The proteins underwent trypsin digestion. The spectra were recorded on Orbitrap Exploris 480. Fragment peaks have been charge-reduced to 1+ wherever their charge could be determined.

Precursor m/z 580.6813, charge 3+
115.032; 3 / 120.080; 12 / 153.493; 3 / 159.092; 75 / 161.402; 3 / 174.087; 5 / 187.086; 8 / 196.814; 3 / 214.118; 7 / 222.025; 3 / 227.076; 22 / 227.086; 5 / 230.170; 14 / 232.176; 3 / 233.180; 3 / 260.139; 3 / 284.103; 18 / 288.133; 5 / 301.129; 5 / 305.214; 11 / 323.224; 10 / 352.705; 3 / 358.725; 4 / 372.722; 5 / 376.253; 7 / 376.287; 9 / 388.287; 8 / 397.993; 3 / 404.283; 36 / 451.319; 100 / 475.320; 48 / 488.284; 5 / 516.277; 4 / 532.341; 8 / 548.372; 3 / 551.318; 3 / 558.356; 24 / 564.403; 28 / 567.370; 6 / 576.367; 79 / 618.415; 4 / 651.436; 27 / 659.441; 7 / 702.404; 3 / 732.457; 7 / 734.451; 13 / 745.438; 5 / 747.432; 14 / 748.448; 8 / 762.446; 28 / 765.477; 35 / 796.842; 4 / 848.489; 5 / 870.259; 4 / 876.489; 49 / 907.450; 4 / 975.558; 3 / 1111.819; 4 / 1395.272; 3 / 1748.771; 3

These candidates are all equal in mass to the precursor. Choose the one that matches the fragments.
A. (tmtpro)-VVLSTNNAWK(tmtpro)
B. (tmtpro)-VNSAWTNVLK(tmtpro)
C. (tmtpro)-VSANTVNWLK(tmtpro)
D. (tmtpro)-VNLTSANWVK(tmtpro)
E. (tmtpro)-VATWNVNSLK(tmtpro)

Answer: E
The number of matched b and y ions is 2 for A, 3 for B, 3 for C, 3 for D and 10 for E.

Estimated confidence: 99%
Assigned peaks:
  451.319 y1
  564.403 y2
  651.436 y3
  765.477 y4
  404.283 b1
  475.320 b2
  576.367 b3
  762.446 b4
  876.489 b5
  975.558 b6
  748.448 y4-NH3
  558.356 b3-H2O
  376.287 a1
  548.372 a3
  734.451 a4
  848.489 a5
  214.118 internal-NV
  260.139 internal-TW-CO
  288.133 internal-TW
  301.129 internal-WN
  159.092 imm(W)
  305.214 cleaved tag